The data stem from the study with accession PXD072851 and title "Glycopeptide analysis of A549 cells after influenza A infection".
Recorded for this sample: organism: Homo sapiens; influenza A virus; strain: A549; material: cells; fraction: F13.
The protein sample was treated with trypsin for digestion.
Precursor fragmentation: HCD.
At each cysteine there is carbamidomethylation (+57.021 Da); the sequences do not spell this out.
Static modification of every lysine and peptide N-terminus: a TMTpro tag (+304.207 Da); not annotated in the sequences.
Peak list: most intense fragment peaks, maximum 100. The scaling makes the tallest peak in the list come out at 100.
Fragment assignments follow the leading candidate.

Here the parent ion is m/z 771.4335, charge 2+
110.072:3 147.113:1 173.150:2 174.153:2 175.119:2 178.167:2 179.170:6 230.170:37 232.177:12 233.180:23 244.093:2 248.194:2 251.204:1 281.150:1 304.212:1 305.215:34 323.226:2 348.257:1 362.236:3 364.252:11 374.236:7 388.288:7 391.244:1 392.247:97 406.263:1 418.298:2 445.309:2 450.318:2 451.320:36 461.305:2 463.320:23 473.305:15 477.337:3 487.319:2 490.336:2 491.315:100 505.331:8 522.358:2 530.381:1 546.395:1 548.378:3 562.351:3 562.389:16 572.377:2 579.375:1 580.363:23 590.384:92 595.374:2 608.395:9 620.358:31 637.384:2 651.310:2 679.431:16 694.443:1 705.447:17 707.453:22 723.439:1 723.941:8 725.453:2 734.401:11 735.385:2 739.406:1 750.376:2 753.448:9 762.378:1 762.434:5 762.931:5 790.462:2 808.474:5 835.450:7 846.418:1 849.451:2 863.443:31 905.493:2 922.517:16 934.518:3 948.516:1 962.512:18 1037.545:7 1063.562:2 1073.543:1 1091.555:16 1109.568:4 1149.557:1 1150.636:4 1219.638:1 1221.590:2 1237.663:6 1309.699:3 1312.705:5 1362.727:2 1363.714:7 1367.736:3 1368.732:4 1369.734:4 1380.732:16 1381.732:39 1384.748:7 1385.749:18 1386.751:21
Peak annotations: y1 (451.320), y2 (580.363), y3 (679.431), y4 (808.474), y5 (922.517), y6 (1037.545), y7 (1150.636), b1 (392.247), b2 (505.331), b3 (620.358), b4 (734.401), b5 (863.443), b6 (962.512), b7 (1091.555), y2-H2O (562.351), y4-H2O (790.462), y5-NH3 (905.493), b2-H2O (487.319), b5-NH3 (846.418), b7-H2O (1073.543), a1 (364.252), a2 (477.337), a5 (835.450), a6 (934.518), a7 (1063.562), prec-H2O^2 (762.434), prec-NH3^2 (762.931), intact tag (305.215)
Suggested sequence: SLDNEVEK, probable
Modified residues: only the fixed ones
Formula: C54[13C]14H114N12[15N]4O23
Monoisotopic mass: 1540.8594 Da
Matched intensity: 39%
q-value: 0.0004
Source protein: Nostrin (NOSTRIN, Q8IVI9)
Species: Homo sapiens
Neutral mass: 1540.852 Da
Stretches of unproven order: none
Another precursor seems to contribute: GCEVVVSGK (2+), giving y3 (595.374), b3 (651.310), y4 (694.443), b4 (750.376), b5 (849.451), b6 (948.516)